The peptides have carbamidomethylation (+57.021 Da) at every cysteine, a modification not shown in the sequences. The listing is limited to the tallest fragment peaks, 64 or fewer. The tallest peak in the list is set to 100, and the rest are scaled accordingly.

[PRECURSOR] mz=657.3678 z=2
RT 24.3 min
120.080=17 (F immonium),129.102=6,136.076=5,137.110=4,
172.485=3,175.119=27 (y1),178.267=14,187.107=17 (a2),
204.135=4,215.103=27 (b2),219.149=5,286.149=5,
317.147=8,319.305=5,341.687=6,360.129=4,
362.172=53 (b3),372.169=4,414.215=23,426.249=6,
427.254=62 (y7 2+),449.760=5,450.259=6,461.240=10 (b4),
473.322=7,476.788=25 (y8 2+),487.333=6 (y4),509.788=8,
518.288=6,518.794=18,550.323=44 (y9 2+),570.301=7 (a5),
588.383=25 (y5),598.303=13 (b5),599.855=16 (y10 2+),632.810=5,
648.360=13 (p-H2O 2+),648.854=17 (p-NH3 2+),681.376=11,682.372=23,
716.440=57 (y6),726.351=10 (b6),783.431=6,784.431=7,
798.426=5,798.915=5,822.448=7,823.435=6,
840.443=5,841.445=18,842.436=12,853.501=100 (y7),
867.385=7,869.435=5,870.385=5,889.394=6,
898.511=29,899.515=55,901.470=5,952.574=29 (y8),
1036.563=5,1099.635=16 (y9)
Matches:
  DVFVHQTAIKR	99%
Molecular formula: C59H96N18O16
Calculated mass: 1312.7252 Da
Error: -3.1 ppm
Matched intensity: 61%
Bond coverage: 8 of 10
Species: Mus musculus
Neutral mass: 1312.721 Da
Termini: one end was not made by the enzyme
Residues whose order the peaks leave open: A8-K10

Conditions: The sample material stems from Mus musculus. Conditions of this sample: material: testis; time: 4 weeks postnatal; extract: 80S ribosome (monosome) proteins. Proteins were digested with trypsin. MS/MS on Orbitrap Fusion Lumos, fragmentation by HCD.